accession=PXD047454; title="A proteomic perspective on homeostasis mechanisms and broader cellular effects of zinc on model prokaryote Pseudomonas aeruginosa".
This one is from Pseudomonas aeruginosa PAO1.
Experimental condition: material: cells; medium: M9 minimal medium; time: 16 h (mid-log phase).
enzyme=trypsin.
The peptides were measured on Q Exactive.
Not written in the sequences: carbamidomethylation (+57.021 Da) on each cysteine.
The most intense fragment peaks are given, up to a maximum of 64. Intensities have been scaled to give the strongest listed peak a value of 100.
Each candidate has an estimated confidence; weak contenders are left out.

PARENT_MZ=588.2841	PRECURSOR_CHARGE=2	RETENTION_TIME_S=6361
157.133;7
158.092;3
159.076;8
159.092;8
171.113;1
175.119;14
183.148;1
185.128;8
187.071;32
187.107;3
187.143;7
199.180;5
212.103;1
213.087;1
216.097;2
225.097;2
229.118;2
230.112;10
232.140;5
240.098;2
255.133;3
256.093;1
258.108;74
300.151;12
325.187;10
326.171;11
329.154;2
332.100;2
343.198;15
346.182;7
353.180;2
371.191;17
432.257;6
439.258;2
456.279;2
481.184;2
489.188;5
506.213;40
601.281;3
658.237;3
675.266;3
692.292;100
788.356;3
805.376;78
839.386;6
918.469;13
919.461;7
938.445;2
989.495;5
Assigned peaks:
- int(AL-CO), 157.13
- y1-NH3, 158.09
- a2, 159.08
- imm W, 159.09
- y1, 175.12
- int(AL), 185.13
- b2, 187.07
- a3, 230.11
- y2, 232.14
- b3-H2O, 240.10
- b3, 258.11
- y3-NH3, 329.15
- int(CNG), 332.10
- a4, 343.20
- y3, 346.18
- b4-H2O, 353.18
- b4, 371.19
- y4-NH3, 489.19
- y4, 506.21
- y5-NH3, 675.27
- y5, 692.29
- y6-NH3, 788.36
- y6, 805.38
- y8, 989.50
Best match: ADALLWCNGR (confident, 99%)
Calculated monoisotopic mass: 1174.5553 Da; Error: -1.4 ppm; Intensity explained: 81%; Bonds covered: 8 of 9; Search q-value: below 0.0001; Protein match: Soluble pyridine nucleotide transhydrogenase (sthA, P57112); Species: Pseudomonas aeruginosa; Precursor neutral mass: 1174.554 Da